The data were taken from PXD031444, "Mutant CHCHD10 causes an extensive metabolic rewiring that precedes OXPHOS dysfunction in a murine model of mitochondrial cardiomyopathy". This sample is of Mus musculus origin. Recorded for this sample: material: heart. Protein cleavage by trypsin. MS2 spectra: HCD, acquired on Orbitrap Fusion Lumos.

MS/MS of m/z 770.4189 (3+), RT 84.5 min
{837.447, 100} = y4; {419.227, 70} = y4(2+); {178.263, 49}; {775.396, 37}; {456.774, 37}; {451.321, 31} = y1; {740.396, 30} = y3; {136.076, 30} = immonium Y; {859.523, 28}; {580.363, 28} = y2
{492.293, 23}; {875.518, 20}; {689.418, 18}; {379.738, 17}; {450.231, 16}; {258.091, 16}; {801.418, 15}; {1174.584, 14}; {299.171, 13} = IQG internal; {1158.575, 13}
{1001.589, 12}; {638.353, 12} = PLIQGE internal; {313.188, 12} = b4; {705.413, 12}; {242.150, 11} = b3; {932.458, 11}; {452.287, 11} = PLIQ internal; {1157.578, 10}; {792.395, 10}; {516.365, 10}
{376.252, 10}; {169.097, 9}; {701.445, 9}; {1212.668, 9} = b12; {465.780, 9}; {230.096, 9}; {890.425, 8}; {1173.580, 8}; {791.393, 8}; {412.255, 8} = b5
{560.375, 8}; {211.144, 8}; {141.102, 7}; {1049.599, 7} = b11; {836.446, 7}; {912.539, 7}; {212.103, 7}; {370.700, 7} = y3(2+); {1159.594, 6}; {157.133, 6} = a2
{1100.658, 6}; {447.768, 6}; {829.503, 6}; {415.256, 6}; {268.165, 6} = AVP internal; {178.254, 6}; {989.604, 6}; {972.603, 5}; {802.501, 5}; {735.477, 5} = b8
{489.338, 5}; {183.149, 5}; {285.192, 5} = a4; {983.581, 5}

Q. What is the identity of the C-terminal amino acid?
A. Lysine, written K.

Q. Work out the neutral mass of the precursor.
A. It comes to 2308.235 Da, via (m/z − 1.00728) × 3.

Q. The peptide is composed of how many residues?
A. Residue count: 18.

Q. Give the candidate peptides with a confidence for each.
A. AIGAVPLIQGEYM(+15.99)IPC(+57.02)EK(+304.21) - 0.90

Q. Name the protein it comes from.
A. Cathepsin D (Ctsd, P18242), residues 312 to 329; the same sequence is also encoded elsewhere (other genes: 1).

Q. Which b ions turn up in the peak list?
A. b3, b4, b5, b8, b11 and b12.

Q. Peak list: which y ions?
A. y1, y2, y3 and y4.

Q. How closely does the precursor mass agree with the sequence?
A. The calculated m/z comes out at 770.4117, for an error of +9.4 ppm.